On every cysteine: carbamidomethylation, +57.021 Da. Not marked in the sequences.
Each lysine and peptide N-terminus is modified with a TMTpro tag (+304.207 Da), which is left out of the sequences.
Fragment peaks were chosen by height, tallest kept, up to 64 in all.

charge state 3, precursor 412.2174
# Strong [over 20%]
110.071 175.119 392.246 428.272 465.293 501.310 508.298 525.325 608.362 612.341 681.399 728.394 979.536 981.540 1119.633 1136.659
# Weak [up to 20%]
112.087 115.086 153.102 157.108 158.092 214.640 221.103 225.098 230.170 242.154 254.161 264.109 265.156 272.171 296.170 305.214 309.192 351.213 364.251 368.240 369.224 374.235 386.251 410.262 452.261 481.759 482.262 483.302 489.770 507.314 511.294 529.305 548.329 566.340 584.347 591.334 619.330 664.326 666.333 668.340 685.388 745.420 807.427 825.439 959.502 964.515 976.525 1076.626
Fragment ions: 175.119 y1, 428.272 y3, 214.640 y3 2+, 525.325 y4, 392.246 b1, 529.305 b2, 265.156 b2 2+, 157.108 y1-H2O, 158.092 y1-NH3, 410.262 y3-H2O, 507.314 y4-H2O, 508.298 y4-NH3, 608.362 y5-H3PO4, 745.420 y6-H3PO4, 511.294 b2-H2O, 612.341 b3-H3PO4, 364.251 a1, 501.310 a2, 254.161 int. PR, 351.213 int. PPR, 110.071 imm. H, 112.087 imm. R-NH3, 305.214 tag ion
Putative peptide: SHT[Phospho]PPRR
Certainty: 99%
Modifications: phosphorylation on T3
Formula: C43[13C]7H85N16[15N]2O16P

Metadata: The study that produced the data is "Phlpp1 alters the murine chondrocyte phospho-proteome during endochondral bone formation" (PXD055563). Sample organism: Mus musculus. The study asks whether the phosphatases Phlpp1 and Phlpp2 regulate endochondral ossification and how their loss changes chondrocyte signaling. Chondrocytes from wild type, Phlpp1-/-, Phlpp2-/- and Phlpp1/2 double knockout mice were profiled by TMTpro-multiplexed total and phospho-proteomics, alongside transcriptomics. Digestion: trypsin. Instrument for these spectra: Orbitrap Fusion Lumos.